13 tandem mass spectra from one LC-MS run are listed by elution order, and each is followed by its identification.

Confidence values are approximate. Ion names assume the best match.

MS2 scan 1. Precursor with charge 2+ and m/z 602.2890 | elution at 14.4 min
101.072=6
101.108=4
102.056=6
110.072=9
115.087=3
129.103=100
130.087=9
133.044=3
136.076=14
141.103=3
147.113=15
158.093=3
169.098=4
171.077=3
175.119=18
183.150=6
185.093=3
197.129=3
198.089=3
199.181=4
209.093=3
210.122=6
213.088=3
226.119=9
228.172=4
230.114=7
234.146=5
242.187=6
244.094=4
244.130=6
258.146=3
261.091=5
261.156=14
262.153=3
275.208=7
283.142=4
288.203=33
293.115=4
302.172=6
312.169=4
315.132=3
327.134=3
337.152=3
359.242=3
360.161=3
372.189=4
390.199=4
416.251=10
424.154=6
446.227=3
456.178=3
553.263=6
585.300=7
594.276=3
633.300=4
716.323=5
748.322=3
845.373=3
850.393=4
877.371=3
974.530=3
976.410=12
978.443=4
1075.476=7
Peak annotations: 101.11 -> a1 | 102.06 -> immonium E | 129.10 -> y1-H2O | 130.09 -> y1-NH3 | 136.08 -> immonium Y | 147.11 -> y1 | 228.17 -> b2 | 244.13 -> y2-NH3 | 261.16 -> y2 | 360.16 -> internal VME | 372.19 -> y3-H2O | 390.20 -> y3 | 424.15 -> internal MEY | 456.18 -> internal EYY | 553.26 -> y4 | 716.32 -> y5 | 845.37 -> y6 | 976.41 -> y7 | 1075.48 -> y8
Call: KVMEYYENK (near certain)

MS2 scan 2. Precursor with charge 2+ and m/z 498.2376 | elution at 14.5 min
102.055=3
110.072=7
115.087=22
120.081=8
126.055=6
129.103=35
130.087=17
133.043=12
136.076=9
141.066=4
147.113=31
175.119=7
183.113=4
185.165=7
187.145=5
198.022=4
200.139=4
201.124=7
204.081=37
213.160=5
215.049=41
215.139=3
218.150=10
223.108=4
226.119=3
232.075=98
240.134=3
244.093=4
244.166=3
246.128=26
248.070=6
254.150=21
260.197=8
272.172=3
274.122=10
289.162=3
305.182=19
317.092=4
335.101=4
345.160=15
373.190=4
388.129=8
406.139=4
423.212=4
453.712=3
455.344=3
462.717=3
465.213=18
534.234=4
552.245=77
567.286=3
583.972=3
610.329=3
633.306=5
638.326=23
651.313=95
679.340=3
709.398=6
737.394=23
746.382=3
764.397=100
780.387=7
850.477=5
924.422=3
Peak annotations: 129.10 -> y1-H2O | 130.09 -> y1-NH3 | 133.04 -> immonium C(cam) | 147.11 -> y1 | 185.17 -> internal LV-CO | 200.14 -> y2-H2O | 201.12 -> y2-NH3 | 204.08 -> a2 | 213.16 -> internal LV | 218.15 -> y2 | 232.08 -> b2 | 246.13 -> internal C(+57.02)L-CO | 248.07 -> internal SC(+57.02) | 274.12 -> internal C(+57.02)L | 305.18 -> y3 | 317.09 -> internal SC(+57.02)S-H2O | 335.10 -> internal SC(+57.02)S | 345.16 -> b3 | 373.19 -> internal C(+57.02)LV | 406.14 -> internal SC(+57.02)SA | 453.71 -> y8-H2O 2+ | 462.72 -> y8 2+ | 465.21 -> y4 | 534.23 -> y5-H2O | 552.25 -> y5 | 633.31 -> y6-H2O | 651.31 -> y6 | 746.38 -> y7-H2O | 764.40 -> y7 | 924.42 -> y8
Call: AC(+57.02)LVSC(+57.02)SAK (near certain)

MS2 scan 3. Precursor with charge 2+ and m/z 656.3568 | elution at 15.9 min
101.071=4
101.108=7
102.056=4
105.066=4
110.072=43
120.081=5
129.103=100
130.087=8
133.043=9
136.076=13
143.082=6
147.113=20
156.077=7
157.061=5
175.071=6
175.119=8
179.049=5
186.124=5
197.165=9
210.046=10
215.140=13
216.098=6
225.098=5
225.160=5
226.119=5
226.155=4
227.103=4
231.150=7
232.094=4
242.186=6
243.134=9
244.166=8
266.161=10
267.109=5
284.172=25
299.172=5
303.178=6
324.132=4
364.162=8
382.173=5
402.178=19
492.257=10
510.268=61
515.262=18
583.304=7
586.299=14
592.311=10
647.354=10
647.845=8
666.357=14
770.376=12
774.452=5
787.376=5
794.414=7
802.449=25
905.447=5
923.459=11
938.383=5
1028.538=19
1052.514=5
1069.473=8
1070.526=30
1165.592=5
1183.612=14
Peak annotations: 101.07 -> immonium Q | 101.11 -> a1 | 102.06 -> immonium E | 110.07 -> immonium H | 120.08 -> immonium F | 129.10 -> y1-H2O | 130.09 -> y1-NH3 | 147.11 -> y1 | 225.16 -> b2-NH3 | 227.10 -> internal PE | 242.19 -> b2 | 266.16 -> y2-H2O | 267.11 -> internal EH | 284.17 -> y2 | 364.16 -> internal PEH | 492.26 -> y4-H2O | 510.27 -> y4 | 583.30 -> b10 2+ | 592.31 -> y10 2+ | 647.35 -> precursor-H2O 2+ | 647.85 -> precursor-NH3 2+ | 666.36 -> y6 | 774.45 -> a7 | 794.41 -> y7 | 802.45 -> b7 | 905.45 -> y8-H2O | 923.46 -> y8 | 1028.54 -> b9 | 1052.51 -> y9-H2O | 1070.53 -> y9 | 1165.59 -> b10 | 1183.61 -> y10
Call: KLFEQGVPEHK (near certain)

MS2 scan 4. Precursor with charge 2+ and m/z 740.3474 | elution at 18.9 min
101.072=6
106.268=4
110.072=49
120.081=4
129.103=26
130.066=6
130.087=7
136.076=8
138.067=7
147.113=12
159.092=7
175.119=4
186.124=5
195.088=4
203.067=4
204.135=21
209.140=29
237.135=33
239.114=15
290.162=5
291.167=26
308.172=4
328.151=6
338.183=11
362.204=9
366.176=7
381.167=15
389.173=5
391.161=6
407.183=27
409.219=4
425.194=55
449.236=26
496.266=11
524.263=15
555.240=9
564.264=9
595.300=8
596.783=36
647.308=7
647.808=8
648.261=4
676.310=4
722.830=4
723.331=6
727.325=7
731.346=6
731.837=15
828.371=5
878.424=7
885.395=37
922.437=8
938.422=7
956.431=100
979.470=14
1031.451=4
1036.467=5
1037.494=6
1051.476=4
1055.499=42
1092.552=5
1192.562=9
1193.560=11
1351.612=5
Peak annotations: 110.07 -> immonium H | 129.10 -> y1-H2O | 130.09 -> y1-NH3 | 136.08 -> immonium Y | 147.11 -> y1 | 159.09 -> immonium W | 186.12 -> y2-H2O | 203.07 -> internal DS | 204.14 -> y2 | 209.14 -> internal HV-CO | 237.14 -> internal HV | 239.11 -> internal TH | 291.17 -> y3 | 308.17 -> internal HVA | 338.18 -> internal THV | 362.20 -> y4 | 407.18 -> b3-H2O | 409.22 -> internal THVA | 425.19 -> b3 | 449.24 -> y5 | 496.27 -> a4 | 524.26 -> b4 | 564.26 -> y6 | 595.30 -> b5 | 596.78 -> y12 2+ | 647.31 -> y13 2+ | 647.81 -> y13 2+ iso1 | 727.33 -> y7 | 731.35 -> precursor-H2O 2+ | 731.84 -> precursor-NH3 2+ | 828.37 -> y8 | 885.40 -> y9 | 938.42 -> y10-H2O | 956.43 -> y10 | 1031.45 -> b9 | 1037.49 -> y11-H2O | 1055.50 -> y11 | 1192.56 -> y12 | 1193.56 -> y12 iso1
Call: WTHVAGTYDSASGK (near certain)

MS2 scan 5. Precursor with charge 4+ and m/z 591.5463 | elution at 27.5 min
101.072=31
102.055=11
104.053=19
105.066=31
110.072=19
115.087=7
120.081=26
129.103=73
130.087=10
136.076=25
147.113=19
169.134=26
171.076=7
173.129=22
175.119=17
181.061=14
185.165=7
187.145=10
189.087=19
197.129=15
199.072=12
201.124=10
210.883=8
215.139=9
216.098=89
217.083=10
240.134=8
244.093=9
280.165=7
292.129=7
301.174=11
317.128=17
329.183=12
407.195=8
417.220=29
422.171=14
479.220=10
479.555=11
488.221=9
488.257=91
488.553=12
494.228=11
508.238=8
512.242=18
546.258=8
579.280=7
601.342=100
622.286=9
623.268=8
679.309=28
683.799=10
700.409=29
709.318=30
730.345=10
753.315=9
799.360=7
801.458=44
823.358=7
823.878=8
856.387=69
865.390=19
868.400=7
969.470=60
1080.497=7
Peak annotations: 101.07 -> immonium Q | 102.06 -> immonium E | 110.07 -> immonium H | 136.08 -> immonium Y | 175.12 -> y1 | 189.09 -> a2 | 199.07 -> b2-H2O | 217.08 -> b2 | 301.17 -> y5 2+ | 407.20 -> internal KYD | 417.22 -> y3 | 488.26 -> y4 | 488.55 -> b12 3+ | 508.24 -> b4 | 601.34 -> y5 | 623.27 -> b5 | 683.80 -> b11 2+ | 700.41 -> y6 | 801.46 -> y7 | 823.88 -> b14-NH3 2+
Call: SEKYDEAHDKYPVTVLANQR (near certain)

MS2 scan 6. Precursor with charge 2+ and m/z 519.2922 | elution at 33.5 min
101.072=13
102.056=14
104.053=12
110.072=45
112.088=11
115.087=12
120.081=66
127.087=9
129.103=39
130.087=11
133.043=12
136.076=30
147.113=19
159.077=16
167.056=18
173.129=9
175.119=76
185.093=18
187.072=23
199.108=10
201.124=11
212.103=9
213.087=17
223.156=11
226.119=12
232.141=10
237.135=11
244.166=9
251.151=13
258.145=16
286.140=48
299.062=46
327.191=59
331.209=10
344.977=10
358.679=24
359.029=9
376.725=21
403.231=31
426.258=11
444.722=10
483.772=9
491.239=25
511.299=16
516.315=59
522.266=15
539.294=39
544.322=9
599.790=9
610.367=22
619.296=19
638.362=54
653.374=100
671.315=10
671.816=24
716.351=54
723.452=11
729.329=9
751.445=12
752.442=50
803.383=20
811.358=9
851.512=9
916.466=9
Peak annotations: 110.07 -> immonium H | 112.09 -> immonium R-NH3 | 159.08 -> a2 | 175.12 -> y1 | 187.07 -> b2 | 223.16 -> internal HI-CO | 237.14 -> internal VH | 251.15 -> internal HI | 258.15 -> a3 | 286.14 -> b3 | 327.19 -> y5 2+ | 376.73 -> y6 2+ | 403.23 -> y3 | 426.26 -> y7 2+ | 483.77 -> y8 2+ | 516.32 -> y4 | 522.27 -> b5 | 653.37 -> y5 | 752.44 -> y6 | 851.51 -> y7
Call: ADVVHILDR (near certain)
Likely also present: DRAPVVLSPQC(+57.02)VGR [z=3] - 232.14 -> y2 | 331.21 -> y3 | 491.24 -> y4 | 539.29 -> b5 | 619.30 -> y5 | 638.36 -> b6 | 716.35 -> y6 | 751.45 -> b7 | 803.38 -> y7 | 916.47 -> y8

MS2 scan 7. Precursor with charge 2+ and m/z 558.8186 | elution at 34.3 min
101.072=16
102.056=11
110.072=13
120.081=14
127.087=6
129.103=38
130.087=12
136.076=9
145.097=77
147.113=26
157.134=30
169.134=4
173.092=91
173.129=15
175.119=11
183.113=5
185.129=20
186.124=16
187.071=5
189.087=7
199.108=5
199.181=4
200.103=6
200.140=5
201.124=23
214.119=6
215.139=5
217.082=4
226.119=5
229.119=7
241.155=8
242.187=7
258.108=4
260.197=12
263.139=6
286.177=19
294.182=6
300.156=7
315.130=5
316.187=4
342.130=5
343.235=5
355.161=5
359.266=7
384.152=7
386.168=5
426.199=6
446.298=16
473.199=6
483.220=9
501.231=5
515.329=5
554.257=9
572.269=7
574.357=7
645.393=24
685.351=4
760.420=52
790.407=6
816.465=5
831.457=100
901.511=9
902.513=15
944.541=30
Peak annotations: 101.07 -> immonium Q | 129.10 -> y1-H2O | 130.09 -> y1-NH3 | 145.10 -> a2 | 147.11 -> y1 | 157.13 -> internal AI-CO | 173.09 -> b2 | 185.13 -> internal AI | 187.07 -> internal AD | 200.10 -> internal AQ | 242.19 -> y2-H2O | 258.11 -> internal ADA | 260.20 -> y2 | 286.18 -> b3 | 300.16 -> internal IAD | 315.13 -> internal DAQ | 359.27 -> y3 | 386.17 -> internal ADAQ | 446.30 -> y4 | 574.36 -> y5 | 645.39 -> y6 | 760.42 -> y7 | 831.46 -> y8 | 944.54 -> y9
Call: TAIADAQSVIK (near certain)

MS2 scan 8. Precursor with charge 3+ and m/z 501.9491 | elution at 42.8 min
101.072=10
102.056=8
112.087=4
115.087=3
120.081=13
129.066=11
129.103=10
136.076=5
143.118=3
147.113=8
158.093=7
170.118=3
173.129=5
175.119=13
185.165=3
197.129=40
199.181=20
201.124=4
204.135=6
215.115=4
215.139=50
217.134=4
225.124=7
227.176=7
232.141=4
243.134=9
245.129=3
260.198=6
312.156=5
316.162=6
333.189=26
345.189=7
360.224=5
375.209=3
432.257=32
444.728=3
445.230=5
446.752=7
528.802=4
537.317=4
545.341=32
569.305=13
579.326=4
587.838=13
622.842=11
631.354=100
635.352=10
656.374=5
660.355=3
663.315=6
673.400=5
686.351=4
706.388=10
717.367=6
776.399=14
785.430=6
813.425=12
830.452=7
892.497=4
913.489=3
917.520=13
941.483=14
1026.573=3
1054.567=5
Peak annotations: 101.07 -> immonium Q | 102.06 -> a1 | 112.09 -> immonium R-NH3 | 120.08 -> immonium F | 158.09 -> y1-NH3 | 173.13 -> internal IS-CO | 175.12 -> y1 | 201.12 -> internal IS | 215.12 -> y2-NH3 | 215.14 -> a2 | 217.13 -> internal PF-CO | 225.12 -> b2-H2O | 232.14 -> y2 | 243.13 -> b2 | 245.13 -> internal PF | 312.16 -> b3-H2O | 316.16 -> y3-NH3 | 333.19 -> y3 | 345.19 -> internal STR | 432.26 -> y4 | 528.80 -> y9-NH3 2+ | 537.32 -> y9 2+ | 545.34 -> y5 | 569.31 -> b5-H2O | 579.33 -> y10-NH3 2+ | 587.84 -> y10 2+ | 622.84 -> y11-NH3 2+ | 631.35 -> y11 2+ | 656.37 -> y6-NH3 | 673.40 -> y6 | 813.43 -> b7-H2O | 917.52 -> y8 | 941.48 -> b8-H2O | 1054.57 -> b9-H2O
Call: EISTRPFQLVTGR (near certain)

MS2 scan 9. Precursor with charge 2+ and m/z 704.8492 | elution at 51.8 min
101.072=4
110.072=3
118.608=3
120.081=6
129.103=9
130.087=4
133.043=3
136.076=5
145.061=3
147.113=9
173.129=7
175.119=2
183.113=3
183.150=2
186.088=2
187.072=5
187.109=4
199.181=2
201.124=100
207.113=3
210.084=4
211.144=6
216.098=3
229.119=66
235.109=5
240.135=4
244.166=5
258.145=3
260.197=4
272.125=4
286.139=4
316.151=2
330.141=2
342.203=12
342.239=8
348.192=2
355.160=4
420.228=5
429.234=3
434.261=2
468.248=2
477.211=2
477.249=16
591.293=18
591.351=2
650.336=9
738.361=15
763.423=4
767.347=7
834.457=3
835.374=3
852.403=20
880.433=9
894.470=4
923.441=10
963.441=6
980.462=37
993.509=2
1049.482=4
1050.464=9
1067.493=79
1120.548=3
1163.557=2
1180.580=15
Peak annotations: 120.08 -> immonium F | 129.10 -> y1-H2O | 130.09 -> y1-NH3 | 133.04 -> immonium C(cam) | 145.06 -> internal SG | 147.11 -> y1 | 186.09 -> internal AN | 201.12 -> a2 | 216.10 -> internal SGA | 229.12 -> b2 | 240.14 -> internal ISG-H2O | 258.15 -> internal ISG | 260.20 -> y2 | 330.14 -> internal SGAN | 342.20 -> b3 | 420.23 -> y3 | 429.23 -> b4 | 468.25 -> b5-H2O | 477.25 -> y4 | 591.29 -> y5 | 738.36 -> y6 | 835.37 -> y7-NH3 | 852.40 -> y7 | 923.44 -> y8 | 963.44 -> y9-NH3 | 980.46 -> y9 | 1049.48 -> y10-H2O | 1050.46 -> y10-NH3 | 1067.49 -> y10 | 1163.56 -> y11-NH3 | 1180.58 -> y11
Call: DIISGANFNGC(+57.02)LK (near certain)
Likely also present: ADAPHFQIIGNDAITDSTVK [z=3] - 187.07 -> b2 | 355.16 -> b4 | 434.26 -> y4 | 650.34 -> y6 | 763.42 -> y7 | 767.35 -> b7 | 834.46 -> y8 | 880.43 -> b8 | 1120.55 -> y11

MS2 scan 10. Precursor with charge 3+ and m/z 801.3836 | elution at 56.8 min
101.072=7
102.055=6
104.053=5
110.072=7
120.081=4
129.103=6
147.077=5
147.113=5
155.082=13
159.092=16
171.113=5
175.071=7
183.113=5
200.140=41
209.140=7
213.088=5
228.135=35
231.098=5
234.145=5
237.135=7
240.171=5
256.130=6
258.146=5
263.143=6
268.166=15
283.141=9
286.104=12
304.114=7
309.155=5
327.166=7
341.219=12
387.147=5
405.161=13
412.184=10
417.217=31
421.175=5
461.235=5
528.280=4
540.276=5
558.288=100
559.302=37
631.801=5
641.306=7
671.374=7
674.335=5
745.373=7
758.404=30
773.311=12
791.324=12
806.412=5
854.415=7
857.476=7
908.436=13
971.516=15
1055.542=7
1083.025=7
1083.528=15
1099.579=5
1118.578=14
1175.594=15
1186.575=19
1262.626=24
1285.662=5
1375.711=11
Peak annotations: 101.07 -> immonium Q | 102.06 -> immonium E | 104.05 -> immonium M | 129.10 -> y1-H2O | 147.08 -> a2 | 147.11 -> y1 | 159.09 -> immonium W | 175.07 -> b2 | 256.13 -> internal PTG | 258.15 -> y2-H2O | 268.17 -> internal IPG | 283.14 -> internal PGQ | 286.10 -> b3-H2O | 304.11 -> b3 | 309.16 -> internal PTQ-H2O | 327.17 -> internal PTQ | 387.15 -> b4-H2O | 405.16 -> b4 | 412.18 -> internal PGQE | 461.24 -> y4 | 540.28 -> y5-H2O | 558.29 -> y5 | 641.31 -> internal PTQWQ | 671.37 -> y6 | 758.40 -> y7 | 773.31 -> b8-H2O | 791.32 -> b8 | 806.41 -> y14 2+ | 857.48 -> y8 | 971.52 -> y9 | 1099.58 -> y10 | 1285.66 -> y11
Call: SSETPTGMPTQWQNVSIPGQEK (near certain)

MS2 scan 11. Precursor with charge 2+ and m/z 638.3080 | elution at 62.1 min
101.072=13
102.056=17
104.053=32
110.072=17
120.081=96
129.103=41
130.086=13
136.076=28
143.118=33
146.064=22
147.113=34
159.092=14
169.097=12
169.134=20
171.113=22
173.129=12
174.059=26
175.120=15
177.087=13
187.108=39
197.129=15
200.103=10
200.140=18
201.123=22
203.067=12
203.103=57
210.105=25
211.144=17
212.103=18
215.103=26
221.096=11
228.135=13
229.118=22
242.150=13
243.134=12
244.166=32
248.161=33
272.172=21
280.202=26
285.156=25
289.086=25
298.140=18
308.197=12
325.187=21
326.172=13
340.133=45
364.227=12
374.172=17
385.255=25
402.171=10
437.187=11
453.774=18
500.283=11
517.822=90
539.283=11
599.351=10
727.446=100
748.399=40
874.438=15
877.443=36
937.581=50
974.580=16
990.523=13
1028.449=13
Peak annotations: 104.05 -> immonium M | 110.07 -> immonium H | 120.08 -> immonium F | 129.10 -> y1-H2O | 130.09 -> y1-NH3 | 146.06 -> a1 | 147.11 -> y1 | 174.06 -> b1 | 248.16 -> y2 | 289.09 -> b2 | 374.17 -> a3 | 402.17 -> b3 | 874.44 -> y7 | 1028.45 -> b8
Call: (+42.01)-MDLNLHFDTK (near certain)

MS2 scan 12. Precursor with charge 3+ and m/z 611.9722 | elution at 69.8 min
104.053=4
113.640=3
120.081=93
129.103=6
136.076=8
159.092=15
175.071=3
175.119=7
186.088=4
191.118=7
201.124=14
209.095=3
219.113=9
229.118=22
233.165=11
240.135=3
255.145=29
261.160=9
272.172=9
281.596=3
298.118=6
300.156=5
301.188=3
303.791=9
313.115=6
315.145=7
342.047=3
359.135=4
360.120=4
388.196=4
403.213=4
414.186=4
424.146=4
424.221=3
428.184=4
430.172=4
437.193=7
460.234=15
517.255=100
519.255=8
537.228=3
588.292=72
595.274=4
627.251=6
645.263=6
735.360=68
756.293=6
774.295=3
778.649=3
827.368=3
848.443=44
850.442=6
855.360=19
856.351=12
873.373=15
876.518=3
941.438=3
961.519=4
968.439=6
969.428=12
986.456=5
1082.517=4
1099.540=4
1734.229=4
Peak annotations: 104.05 -> immonium M | 120.08 -> immonium F | 159.09 -> immonium W | 175.12 -> y1 | 186.09 -> internal AGG | 191.12 -> internal FA-CO | 201.12 -> a2 | 219.11 -> internal FA | 229.12 -> b2 | 233.17 -> internal LF-CO | 255.15 -> y2-NH3 | 261.16 -> internal LF | 272.17 -> y2 | 315.15 -> internal WQ | 403.21 -> y3 | 430.17 -> internal WQD | 460.23 -> y4 | 517.26 -> y5 | 588.29 -> y6 | 735.36 -> y7 | 848.44 -> y8 | 855.36 -> b7-H2O | 856.35 -> b7-NH3 | 873.37 -> b7 | 968.44 -> b8-H2O | 969.43 -> b8-NH3 | 986.46 -> b8 | 1082.52 -> b9-NH3 | 1099.54 -> b9
Call: VEWQDNTILFAGGMPR (near certain)

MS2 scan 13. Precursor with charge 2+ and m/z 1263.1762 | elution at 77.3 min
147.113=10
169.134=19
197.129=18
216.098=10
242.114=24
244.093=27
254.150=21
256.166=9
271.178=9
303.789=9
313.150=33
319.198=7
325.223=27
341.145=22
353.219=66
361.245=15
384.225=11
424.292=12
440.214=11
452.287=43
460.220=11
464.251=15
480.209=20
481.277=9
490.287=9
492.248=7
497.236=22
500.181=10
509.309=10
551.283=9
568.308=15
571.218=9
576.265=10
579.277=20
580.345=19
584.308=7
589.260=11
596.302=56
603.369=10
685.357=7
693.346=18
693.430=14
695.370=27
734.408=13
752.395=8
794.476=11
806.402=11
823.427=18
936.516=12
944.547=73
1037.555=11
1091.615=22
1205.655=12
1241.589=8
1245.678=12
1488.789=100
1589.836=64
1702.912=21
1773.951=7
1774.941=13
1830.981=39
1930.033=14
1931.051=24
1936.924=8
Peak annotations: 147.11 -> y1 | 169.13 -> internal PV-CO | 197.13 -> internal PV | 216.10 -> a2 | 244.09 -> b2 | 254.15 -> internal PVG | 256.17 -> internal VGV | 313.15 -> a3 | 341.15 -> b3 | 353.22 -> internal PVGV | 361.25 -> y3 | 440.21 -> b4 | 452.29 -> internal PVGVV | 480.21 -> b5-NH3 | 490.29 -> y4 | 497.24 -> b5 | 509.31 -> internal PVGVVG | 568.31 -> a6 | 579.28 -> b6-NH3 | 584.31 -> internal PLMLE | 596.30 -> b6 | 603.37 -> y5 | 685.36 -> internal PLMLET | 695.37 -> b7 | 734.41 -> y6 | 752.40 -> b8 | 806.40 -> b9-NH3 | 823.43 -> b9 | 936.52 -> b10 | 944.55 -> y8 | 1037.56 -> b11 | 1091.62 -> y9 | 1205.66 -> y10 | 1488.79 -> y12 | 1589.84 -> y13 | 1702.91 -> y14 | 1773.95 -> y15 | 1774.94 -> b17-NH3 | 1830.98 -> y16 | 1930.03 -> y17 | 1931.05 -> y17 iso1
Call: NEPVGVVGAITPWNFPLMLETLK (near certain)

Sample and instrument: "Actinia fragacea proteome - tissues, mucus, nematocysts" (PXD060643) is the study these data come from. Material from Actinia fragacea was analysed. Experimental condition: extract: SDT buffer protein extract, trypsin digest. The peptides result from digestion with trypsin. The fragmentation method was HCD, and the measurements were made on Q Exactive HF.